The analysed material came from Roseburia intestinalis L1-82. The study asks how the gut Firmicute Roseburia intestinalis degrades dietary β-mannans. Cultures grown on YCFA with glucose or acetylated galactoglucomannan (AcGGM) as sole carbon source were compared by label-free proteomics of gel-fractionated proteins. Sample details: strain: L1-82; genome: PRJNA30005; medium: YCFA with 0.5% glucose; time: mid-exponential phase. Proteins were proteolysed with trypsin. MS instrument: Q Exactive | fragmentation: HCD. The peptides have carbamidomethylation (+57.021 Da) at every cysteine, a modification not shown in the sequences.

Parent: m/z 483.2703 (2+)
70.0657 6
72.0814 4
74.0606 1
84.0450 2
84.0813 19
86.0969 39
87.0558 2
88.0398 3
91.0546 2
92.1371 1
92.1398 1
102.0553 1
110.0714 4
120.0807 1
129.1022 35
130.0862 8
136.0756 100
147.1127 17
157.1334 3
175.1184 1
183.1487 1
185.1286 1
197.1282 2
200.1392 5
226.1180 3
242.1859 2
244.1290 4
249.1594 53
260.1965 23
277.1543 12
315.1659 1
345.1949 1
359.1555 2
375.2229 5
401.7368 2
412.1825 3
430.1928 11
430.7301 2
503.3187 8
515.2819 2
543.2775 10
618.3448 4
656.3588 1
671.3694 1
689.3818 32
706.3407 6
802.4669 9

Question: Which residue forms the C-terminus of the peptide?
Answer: Lysine [K].

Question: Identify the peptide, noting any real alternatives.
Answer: YLADKDLK (confidence 0.99)

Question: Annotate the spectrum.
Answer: 136.0756 is Imm-Y, 249.1594 is a2, 86.0969 is Imm-L/I, 129.1022 is y1-H2O, 689.3818 is y6, 260.1965 is y2, 84.0813 is Imm-K-NH3, 147.1127 is y1, 277.1543 is b2, 430.1928 is int. ADKD, 802.4669 is y7, 130.0862 is y1-NH3, 503.3187 is y4, 706.3407 is b6, 375.2229 is y3, 618.3448 is y5, 244.1290 is int. DK, 88.0398 is Imm-D, 157.1334 is int. LA-CO, 242.1859 is y2-H2O, 359.1555 is int. DKD, 401.7368 is y7²⁺, 671.3694 is y6-H2O, 315.1659 is int. ADK, 345.1949 is y6²⁺, 185.1286 is int. LA

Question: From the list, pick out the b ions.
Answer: b2 and b6.

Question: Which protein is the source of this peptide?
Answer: Tagatose-6-phosphate kinase (lacC, A0AAQ2Z8I7), residues 151 to 158 (shared; other genes: 1).

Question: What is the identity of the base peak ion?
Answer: The ion observed at m/z 136.0756 is Imm-Y. It represents the immonium ion of tyrosine.